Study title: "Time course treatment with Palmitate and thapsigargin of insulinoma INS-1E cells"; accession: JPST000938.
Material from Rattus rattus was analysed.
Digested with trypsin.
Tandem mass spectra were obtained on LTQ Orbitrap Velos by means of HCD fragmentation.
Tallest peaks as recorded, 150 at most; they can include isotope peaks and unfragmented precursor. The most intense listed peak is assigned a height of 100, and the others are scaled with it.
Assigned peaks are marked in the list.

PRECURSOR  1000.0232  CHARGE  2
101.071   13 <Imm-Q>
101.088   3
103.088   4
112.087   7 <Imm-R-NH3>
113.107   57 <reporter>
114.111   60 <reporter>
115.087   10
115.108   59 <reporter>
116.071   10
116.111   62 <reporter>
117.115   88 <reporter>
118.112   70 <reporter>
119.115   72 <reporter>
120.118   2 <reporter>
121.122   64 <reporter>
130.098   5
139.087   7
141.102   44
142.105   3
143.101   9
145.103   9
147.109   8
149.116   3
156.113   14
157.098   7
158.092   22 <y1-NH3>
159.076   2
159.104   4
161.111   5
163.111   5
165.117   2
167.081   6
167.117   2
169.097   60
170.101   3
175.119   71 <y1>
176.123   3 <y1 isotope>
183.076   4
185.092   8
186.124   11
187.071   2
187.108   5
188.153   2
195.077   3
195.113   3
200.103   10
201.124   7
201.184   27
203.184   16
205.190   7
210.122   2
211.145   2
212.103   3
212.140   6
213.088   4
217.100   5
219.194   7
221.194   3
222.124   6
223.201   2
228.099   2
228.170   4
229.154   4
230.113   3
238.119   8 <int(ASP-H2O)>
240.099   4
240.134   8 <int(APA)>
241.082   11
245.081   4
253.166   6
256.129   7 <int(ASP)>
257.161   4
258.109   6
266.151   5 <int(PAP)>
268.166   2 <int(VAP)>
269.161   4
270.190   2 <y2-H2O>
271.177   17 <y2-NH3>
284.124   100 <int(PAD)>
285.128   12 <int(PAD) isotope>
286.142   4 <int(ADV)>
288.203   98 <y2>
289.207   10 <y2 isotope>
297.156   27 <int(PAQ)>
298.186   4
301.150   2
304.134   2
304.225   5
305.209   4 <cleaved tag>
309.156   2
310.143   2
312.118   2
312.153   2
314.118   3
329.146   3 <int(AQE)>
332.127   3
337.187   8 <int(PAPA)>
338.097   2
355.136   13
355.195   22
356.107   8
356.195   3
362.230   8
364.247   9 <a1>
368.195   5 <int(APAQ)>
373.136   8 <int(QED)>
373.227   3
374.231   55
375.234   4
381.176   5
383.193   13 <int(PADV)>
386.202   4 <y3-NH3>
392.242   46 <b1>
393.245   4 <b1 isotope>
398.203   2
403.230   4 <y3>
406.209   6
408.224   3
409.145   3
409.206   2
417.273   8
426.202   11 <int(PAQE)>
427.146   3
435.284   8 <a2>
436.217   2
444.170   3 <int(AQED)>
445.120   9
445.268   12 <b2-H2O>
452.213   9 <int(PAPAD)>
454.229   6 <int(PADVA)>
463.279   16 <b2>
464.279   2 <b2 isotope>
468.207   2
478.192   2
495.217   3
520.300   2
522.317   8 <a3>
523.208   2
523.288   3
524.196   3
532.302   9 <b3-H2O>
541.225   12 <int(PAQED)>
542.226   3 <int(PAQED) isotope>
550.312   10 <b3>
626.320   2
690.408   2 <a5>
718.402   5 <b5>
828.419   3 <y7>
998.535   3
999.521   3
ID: [iTRAQ8plex]-SASPAPADVAPAQEDLR (99%)
Mods: an iTRAQ 8-plex tag on the N-terminus | Chemical formula: C78[13C]7H139N24[15N]O30 | Mass error: -0.3 ppm | Explained intensity: 65% | Neutral mass: 1998.032 Da